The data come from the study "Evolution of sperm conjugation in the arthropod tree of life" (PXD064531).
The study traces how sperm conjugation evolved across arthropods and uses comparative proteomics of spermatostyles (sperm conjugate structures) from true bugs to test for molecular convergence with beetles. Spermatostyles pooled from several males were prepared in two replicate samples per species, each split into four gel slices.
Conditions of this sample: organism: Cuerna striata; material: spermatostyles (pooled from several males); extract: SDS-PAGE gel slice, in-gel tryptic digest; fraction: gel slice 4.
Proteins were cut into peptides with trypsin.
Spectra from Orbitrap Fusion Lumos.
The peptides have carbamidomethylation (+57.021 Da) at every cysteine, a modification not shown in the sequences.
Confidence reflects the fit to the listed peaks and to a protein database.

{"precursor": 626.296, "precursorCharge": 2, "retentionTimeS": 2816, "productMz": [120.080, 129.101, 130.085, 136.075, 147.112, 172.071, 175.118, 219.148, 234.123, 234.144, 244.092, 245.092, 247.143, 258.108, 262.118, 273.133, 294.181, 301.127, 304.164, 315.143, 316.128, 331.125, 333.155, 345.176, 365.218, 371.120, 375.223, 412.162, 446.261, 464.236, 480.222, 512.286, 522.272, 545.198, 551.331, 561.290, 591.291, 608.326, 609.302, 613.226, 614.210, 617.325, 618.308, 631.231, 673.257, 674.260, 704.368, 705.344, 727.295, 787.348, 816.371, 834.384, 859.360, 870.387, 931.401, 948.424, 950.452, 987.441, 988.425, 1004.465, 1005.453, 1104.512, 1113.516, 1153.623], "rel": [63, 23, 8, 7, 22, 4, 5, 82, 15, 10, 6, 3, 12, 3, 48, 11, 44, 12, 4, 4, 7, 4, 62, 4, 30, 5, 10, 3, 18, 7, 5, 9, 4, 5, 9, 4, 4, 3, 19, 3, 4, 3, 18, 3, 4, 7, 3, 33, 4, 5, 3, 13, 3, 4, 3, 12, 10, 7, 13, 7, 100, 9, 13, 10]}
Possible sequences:
* FVGNESGN[Deamidated]ALDK, probability 99%
Calculated mass: 1250.5779 Da
Matched intensity: 53%
Cleavages seen: 10 of 11
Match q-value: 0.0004
Observed mass: 1250.577 Da
Fragment annotation: 120.080 -> F immonium, 129.101 -> y1-H2O, 130.085 -> y1-NH3, 147.112 -> y1, 172.071 -> internal-GN, 219.148 -> a2, 244.092 -> internal-NE, 247.143 -> b2, 304.164 -> b3, 331.125 -> internal-NES, 375.223 -> y3, 446.261 -> y4, 561.290 -> y5, 618.308 -> y6, 705.344 -> y7, 816.371 -> y8-H2O, 834.384 -> y8, 859.360 -> b9-H2O, 931.401 -> y9-NH3, 948.424 -> y9, 987.441 -> y10-H2O, 988.425 -> y10-NH3, 1005.453 -> y10, 1104.512 -> y11